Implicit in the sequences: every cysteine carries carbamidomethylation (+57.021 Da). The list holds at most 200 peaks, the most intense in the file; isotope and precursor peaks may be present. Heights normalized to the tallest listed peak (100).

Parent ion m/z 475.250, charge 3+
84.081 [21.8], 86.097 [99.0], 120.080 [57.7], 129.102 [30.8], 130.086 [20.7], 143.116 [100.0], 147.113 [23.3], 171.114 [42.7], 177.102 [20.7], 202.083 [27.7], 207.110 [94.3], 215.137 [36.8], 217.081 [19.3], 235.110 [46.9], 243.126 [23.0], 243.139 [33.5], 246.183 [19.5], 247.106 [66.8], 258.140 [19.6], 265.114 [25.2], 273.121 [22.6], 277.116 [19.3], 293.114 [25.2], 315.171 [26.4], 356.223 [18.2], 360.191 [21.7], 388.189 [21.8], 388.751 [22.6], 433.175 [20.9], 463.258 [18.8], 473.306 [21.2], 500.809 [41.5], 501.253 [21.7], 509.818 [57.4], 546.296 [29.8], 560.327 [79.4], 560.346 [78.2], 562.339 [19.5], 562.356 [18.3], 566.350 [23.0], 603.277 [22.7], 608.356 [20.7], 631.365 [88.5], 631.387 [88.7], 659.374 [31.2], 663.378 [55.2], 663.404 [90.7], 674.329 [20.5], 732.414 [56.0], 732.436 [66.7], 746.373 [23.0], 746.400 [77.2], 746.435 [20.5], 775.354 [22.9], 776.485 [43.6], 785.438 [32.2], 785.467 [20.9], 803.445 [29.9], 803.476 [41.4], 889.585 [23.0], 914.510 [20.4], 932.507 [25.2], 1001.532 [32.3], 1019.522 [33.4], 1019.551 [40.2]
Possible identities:
  GLSFSEATASNLVK, near certain, 99%
Modifications: none
Elemental formula: C62H102N16O22
Monoisotopic mass: 1422.7355 Da
Bond coverage: 11 of 13
Protein match: Gamma-adducin (ADD3, Q9UEY8)
Protein's organism: Homo sapiens
Neutral mass: 1422.728 Da
Order not shown by the fragments: G1-L2, N11-L12
Peak identities: 147.113 y(1)+ | 246.183 y(2)+ | 473.306 y(4)+ | 560.346 y(5)+ | 631.387 y(6)+ | 732.414 y(7)+ | 803.476 y(8)+ | 932.507 y(9)+ | 1019.551 y(10)+ | 171.114 b(2)+ | 258.140 b(3)+ | 130.086 y(1)-NH3+ | 785.438 y(8)-H2O+ | 914.510 y(9)-H2O+ | 1001.532 y(10)-H2O+ | 603.277 b(6)-H2O+ | 674.329 b(7)-H2O+ | 775.354 b(8)-H2O+ | 143.116 a(2)+ | 273.121 internal-ASN | 315.171 internal-SNL | 84.081 Imm-K-NH3 | 86.097 Imm-L/I | 120.080 Imm-F

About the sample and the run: Biological source: Homo sapiens. Deep one-shot shotgun proteome profiling of an adult human dermal fibroblast cell line using a two-meter monolithic silica C18 capillary column without prefractionation. Triplicate measurements were merged to build a customised protein database for a project on iPS cells. Protease for the digest: trypsin. MS instrument: TripleTOF 5600.